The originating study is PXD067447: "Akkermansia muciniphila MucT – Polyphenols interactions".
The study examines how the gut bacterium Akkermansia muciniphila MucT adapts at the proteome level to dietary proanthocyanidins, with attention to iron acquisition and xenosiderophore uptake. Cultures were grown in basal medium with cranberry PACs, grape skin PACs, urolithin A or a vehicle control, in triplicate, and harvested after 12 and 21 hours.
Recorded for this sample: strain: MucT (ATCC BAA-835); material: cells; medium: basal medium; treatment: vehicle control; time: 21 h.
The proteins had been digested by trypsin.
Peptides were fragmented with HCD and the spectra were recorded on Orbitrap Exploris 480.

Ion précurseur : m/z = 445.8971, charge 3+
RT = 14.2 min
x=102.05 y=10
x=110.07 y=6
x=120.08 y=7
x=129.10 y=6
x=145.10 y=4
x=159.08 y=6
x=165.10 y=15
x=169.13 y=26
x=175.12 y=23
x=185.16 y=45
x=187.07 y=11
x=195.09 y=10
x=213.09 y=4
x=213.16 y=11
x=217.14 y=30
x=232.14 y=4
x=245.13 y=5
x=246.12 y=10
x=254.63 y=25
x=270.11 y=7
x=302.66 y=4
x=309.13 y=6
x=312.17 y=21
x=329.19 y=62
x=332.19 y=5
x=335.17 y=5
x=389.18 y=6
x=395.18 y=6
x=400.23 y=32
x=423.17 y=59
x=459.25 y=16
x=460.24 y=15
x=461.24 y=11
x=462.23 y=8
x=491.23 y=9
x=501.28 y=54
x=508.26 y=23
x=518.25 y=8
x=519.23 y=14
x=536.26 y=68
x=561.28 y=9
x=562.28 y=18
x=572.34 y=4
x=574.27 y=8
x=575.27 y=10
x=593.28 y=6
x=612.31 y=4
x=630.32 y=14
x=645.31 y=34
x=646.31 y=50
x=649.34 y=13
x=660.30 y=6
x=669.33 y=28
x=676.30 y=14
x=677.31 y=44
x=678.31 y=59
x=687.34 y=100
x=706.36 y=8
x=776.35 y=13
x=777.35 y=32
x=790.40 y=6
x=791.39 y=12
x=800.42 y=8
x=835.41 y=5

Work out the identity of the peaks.
102.05 imm. E, 110.07 imm. H, 159.08 internal GE-CO, 165.10 y3^2, 175.12 y1, 187.07 internal GE, 195.09 b2, 232.14 y2, 309.13 b3, 312.17 y3-NH3, 329.19 y3, 335.17 y7-H2O^2, 395.18 a4, 400.23 y4, 423.17 b4, 501.28 y5, 508.26 a5, 518.25 b5-H2O, 519.23 b5-NH3, 536.26 b5, 612.31 y6-H2O, 630.32 y6, 649.34 b6, 669.33 y7-H2O, 687.34 y7, 706.36 b7, 800.42 y8, 835.41 b8

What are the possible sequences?
GHNNILGETAPGR (near certain)
Apparently also in the isolation window: IMADFHR [z=2] - 245.13 b2, 459.25 y3, 574.27 y4, 645.31 y5, 776.35 y6